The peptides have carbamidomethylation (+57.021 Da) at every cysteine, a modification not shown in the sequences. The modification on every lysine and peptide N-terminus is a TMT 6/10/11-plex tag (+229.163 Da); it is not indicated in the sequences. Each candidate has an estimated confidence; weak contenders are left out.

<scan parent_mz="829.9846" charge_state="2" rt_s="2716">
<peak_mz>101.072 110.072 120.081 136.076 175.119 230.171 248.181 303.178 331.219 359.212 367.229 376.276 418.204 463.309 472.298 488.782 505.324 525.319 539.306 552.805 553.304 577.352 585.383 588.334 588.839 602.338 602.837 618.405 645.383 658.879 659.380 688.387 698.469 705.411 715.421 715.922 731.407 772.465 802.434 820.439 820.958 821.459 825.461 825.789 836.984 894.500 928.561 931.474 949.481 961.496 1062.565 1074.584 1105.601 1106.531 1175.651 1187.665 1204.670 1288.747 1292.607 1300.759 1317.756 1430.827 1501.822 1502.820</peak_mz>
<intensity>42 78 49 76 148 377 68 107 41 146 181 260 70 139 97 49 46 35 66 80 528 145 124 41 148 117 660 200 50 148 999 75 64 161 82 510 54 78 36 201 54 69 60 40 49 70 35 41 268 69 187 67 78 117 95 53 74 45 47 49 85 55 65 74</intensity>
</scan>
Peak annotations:
- 101.072: Imm-Q
- 175.119: y1
- 230.171: intact tag
- 331.219: a1
- 359.212: b1
- 472.298: b2
- 585.383: b3
- 698.469: b4
- 731.407: y6
- 821.459: precursor-NH3++
- 928.561: b6
- 961.496: y8
- 1074.584: y9
- 1187.665: y10
- 1300.759: y11
Likeliest peptide: ELLITETQEVVR, 0.90
PTMs: only the fixed ones
Elemental formula: C70[13C]4H128N17[15N]O24
Theoretical neutral mass: 1657.9453 Da
Error: +5.6 ppm
Share of listed intensity explained: 17%
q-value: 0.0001
Source protein: Midasin (Mdn1, A0A0G2K9L9)
Precursor neutral mass: 1657.955 Da

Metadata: Species: Rattus norvegicus. Experimental condition: material: adenohypophysis; multiplexed conditions: negative control and GnRH (gonadorelin) treated. Proteins were subjected to digestion with trypsin. Run on Q Exactive HF, fragmented with HCD.